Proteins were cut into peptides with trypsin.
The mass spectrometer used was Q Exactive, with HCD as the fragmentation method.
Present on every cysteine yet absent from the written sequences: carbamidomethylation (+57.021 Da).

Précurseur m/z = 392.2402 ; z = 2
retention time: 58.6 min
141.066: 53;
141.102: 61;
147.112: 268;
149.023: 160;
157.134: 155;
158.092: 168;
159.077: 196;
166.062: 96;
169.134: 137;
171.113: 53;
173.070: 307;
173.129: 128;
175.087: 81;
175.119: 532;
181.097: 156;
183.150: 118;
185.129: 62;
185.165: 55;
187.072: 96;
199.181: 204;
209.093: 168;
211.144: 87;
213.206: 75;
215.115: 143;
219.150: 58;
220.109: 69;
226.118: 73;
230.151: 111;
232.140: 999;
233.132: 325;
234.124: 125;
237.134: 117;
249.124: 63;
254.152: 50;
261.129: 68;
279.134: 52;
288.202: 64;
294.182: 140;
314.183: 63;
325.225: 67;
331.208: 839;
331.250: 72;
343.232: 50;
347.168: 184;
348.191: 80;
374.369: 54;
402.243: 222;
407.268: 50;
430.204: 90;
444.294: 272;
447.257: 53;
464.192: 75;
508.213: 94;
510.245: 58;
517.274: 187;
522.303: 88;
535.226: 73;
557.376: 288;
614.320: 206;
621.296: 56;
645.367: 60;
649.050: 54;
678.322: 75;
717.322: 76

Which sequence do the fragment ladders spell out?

Precursor (2+) at m/z 392.2402: neutral mass 782.466 Da.

y series read C-terminus first; origin at water plus a proton (19.018):
y1 175.119: +156.101 = R
y2 232.140: +57.021 = G
y3 331.208: +99.068 = V
y4 444.294: +113.086 = L/I
y5 557.376: +113.082 = L/I
From the final y ion to the whole peptide (MH+): 226.10 = tentatively E + P, order unknown

These singly charged ions give only part of the sequence: [gap 226.10]LLVGR. L is written for L/I.

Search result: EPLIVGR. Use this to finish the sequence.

- EP: calculated 226.095, observed 226.10
The whole peptide comes to 782.465 Da, against 782.466 measured.

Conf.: highly likely
Interpreted peaks: y1-17 at 158.092; y1 at 175.119; b2-18 at 209.093; y2-17 at 215.115; y2 at 232.140; y3-17 at 314.183; y3 at 331.208; y4 at 444.294; y5 at 557.376